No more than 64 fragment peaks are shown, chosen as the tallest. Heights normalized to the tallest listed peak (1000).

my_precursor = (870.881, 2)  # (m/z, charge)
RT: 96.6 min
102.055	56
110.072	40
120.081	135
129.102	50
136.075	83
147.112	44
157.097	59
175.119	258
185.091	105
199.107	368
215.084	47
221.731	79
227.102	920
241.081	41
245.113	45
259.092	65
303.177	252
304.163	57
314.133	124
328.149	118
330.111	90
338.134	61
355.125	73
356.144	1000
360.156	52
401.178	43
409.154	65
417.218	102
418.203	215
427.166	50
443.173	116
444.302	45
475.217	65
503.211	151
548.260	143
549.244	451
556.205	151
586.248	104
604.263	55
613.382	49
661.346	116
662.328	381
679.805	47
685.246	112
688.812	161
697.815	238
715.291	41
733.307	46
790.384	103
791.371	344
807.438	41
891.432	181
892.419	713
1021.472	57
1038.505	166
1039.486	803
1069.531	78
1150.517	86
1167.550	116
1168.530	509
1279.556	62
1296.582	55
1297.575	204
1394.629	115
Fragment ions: y1 175.12, y2 303.18, y3 418.20, y4 549.24, y5 662.33, y6 791.37, y7 892.42, y8 1039.49, y9 1168.53, y10 1297.58, y11 1394.63, y11++ 697.82, y3-NH3 401.18, y8-H2O 1021.47, y9-H2O 1150.52, y10-H2O 1279.56, y11-H2O++ 688.81, SP-CO internal 157.10, SP internal 185.09, PE-CO internal 199.11, PE internal 227.10, EE-H2O internal 241.08, EE internal 259.09, SPE internal 314.13, PEE-H2O internal 338.13, PEE internal 356.14, IMN(+0.98) internal 360.16, PEEF internal 503.21, PEEFT internal 604.26, PEEFTE internal 733.31, Imm-E 102.06, Imm-F 120.08
Possible sequences: {"C(+57.02)VSPEEFTEIMN(+0.98)QR": 0.55, "C(+57.02)VSPEEFTEIMNQ(+0.98)R": 0.45}
Too few site-determining ions to place the modification firmly.
Protein: Hydroxymethylglutaryl-CoA synthase, mitochondrial (HMGCS2, P54868)
Protein's organism: Homo sapiens

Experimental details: Source organism: Homo sapiens. Sample details: material: liver tissue; method: LC-MS/MS, Q Exactive HF. Digestion enzyme: trypsin. Fragmented by HCD.